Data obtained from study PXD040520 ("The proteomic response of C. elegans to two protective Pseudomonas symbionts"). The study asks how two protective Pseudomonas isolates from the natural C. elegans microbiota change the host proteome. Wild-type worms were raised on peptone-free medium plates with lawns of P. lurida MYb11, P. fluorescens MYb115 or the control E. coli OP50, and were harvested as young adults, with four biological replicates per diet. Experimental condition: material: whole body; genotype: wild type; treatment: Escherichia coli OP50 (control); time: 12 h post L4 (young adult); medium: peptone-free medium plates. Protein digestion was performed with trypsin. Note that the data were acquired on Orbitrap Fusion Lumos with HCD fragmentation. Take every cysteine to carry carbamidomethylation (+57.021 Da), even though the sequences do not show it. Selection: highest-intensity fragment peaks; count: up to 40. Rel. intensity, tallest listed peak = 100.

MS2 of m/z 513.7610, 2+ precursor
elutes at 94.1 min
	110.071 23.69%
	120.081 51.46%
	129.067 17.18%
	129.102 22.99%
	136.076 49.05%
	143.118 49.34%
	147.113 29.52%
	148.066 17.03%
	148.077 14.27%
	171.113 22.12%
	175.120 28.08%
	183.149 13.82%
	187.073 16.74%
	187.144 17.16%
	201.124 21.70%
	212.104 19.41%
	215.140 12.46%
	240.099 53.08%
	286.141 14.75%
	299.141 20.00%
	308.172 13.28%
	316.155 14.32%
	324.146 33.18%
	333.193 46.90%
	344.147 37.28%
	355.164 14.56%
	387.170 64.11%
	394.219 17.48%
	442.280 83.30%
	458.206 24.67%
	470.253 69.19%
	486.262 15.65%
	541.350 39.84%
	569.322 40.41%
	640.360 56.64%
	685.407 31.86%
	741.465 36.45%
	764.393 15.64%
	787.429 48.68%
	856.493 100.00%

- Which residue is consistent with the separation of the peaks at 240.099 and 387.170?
  A difference of 147.071 is observed; it matches phenylalanine (F), residue mass 147.068.

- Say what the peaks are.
  147.113 (y1), 333.193 (y2), 470.253 (y3), 569.322 (y4), 640.360 (y5), 787.429 (y6), 394.219 (y6^2+), 240.099 (b2), 387.170 (b3), 458.206 (b4), 129.102 (y1-H2O), 212.104 (a2), 143.118 (internal-AV-CO), 171.113 (internal-AV), 308.172 (internal-AVH), 324.146 (internal-HW), 110.071 (immonium H), 120.081 (immonium F)

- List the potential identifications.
  [Gln->pyro-Glu]-QQFAVHWK (0.99)

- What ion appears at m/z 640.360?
  m/z 640.360 is due to y5, that is, the last 5 residues (AVHWK), charge 1+.

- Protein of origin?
  Fibronectin type-III domain-containing protein (let-805, Q9UB28), residues 346 to 353.